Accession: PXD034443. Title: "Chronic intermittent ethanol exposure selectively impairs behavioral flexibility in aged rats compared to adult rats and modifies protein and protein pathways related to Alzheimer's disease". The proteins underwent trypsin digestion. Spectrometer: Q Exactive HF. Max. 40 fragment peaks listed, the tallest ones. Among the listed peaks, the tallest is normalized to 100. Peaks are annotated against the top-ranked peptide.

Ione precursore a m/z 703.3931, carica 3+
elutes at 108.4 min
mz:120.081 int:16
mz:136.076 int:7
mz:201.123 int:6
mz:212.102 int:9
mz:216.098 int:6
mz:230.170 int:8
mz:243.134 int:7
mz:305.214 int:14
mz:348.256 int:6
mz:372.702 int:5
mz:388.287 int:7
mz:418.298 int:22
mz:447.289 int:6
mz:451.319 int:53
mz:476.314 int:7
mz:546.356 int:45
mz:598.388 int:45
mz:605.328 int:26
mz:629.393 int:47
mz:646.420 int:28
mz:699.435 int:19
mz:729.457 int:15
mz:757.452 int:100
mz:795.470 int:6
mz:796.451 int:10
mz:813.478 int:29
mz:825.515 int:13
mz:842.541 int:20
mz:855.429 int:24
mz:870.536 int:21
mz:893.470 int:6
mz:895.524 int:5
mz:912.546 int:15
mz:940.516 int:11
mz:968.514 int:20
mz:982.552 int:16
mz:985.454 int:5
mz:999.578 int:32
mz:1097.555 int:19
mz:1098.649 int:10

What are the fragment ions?
451.319: y1 +K[TMTpro]
598.388: y2 +F
699.435: y3 +T
813.478: y4 +N
912.546: y5 +V
418.298: b1 +[TMTpro]-I
546.356: b2 +Q
855.429: b4 +T[Phospho]Q
968.514: b5 +I
1097.555: b6 +E
795.470: y4-H2O
796.451: y4-NH3
895.524: y5-NH3
629.393: b3-H3PO4
757.452: b4-H3PO4
870.536: b5-H3PO4
999.578: b6-H3PO4
1098.649: b7-H3PO4
940.516: a5
216.098: int. NT
243.134: int. IE
120.081: immonium F
305.214: tag ion

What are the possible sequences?
[TMTpro]-IQT[Phospho]QIEVVNTFK[TMTpro]
Probability: 0.99